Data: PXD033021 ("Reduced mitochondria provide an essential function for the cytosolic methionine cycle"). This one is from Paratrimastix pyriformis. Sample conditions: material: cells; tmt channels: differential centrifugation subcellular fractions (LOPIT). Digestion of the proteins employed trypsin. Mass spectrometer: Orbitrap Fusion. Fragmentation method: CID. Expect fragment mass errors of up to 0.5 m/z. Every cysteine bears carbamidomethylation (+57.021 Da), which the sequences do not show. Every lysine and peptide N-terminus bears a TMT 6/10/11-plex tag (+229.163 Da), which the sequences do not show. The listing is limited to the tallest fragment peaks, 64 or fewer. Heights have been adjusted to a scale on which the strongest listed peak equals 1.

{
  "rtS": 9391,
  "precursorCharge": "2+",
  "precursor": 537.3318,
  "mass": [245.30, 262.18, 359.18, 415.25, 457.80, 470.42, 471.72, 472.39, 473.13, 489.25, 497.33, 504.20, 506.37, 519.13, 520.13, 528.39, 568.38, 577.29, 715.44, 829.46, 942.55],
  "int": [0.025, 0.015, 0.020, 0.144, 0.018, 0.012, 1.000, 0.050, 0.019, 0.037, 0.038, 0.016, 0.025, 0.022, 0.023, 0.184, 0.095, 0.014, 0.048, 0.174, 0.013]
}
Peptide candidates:
1. GPIAFNLL, probability 99%
Modifications: only the fixed ones | Chemical formula: C49[13C]4H85N10[15N]O12 | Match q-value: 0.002 | Organism: Paratrimastix pyriformis | Observed mass: 1072.649 Da | Order not shown by the fragments: G1-I3
Identified fragments: y(2) at 245.30 | y(3) at 359.18 | y(4)-NH3 at 489.25 | b(3) at 497.33 | y(4) at 506.37 | prec-H2O^2+ at 528.39 | b(4) at 568.38 | b(5) at 715.44 | b(6) at 829.46 | b(7) at 942.55